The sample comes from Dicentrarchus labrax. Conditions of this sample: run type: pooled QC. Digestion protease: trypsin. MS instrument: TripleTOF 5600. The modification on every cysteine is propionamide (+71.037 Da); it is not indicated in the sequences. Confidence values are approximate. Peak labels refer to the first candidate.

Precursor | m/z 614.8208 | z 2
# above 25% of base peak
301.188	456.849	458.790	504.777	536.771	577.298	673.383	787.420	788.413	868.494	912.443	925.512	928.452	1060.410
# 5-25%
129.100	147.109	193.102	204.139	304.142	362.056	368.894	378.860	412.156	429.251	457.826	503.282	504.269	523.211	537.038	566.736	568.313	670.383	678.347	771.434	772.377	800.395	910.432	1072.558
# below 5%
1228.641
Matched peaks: y3 +PGK = 301.188 | y5 +GA = 429.251 | y8 +GLA = 670.383 | y9 +T = 771.434 | y10 +P = 868.494 | y11 +G = 925.512 | y12 +M[+15.9949] = 1072.558 | y12++ = 536.771 | b9 = 800.395 | b11 +GA = 928.452 | y12-CH4SO++ = 504.777 | y13-H2O++ = 577.298 | b11-H2O = 910.432 | a2 = 129.100 | precursor = 1228.641
Peptide candidates: {"GVM[+15.9949]GPTGLAGAPGK": "secure, 99%"}
Calculated mass: 1227.6282 Da; Intensity explained: 41%; Cleavages seen: 7 of 13; Protein match: Collagen alpha-1(I) chain (col1a1a, A0A8C4NXC0); Taxon: Dicentrarchus labrax; Measured neutral mass: 1227.627 Da; Stretches of unproven order: G1-V2, G7-A9, G10-A11, P12-K14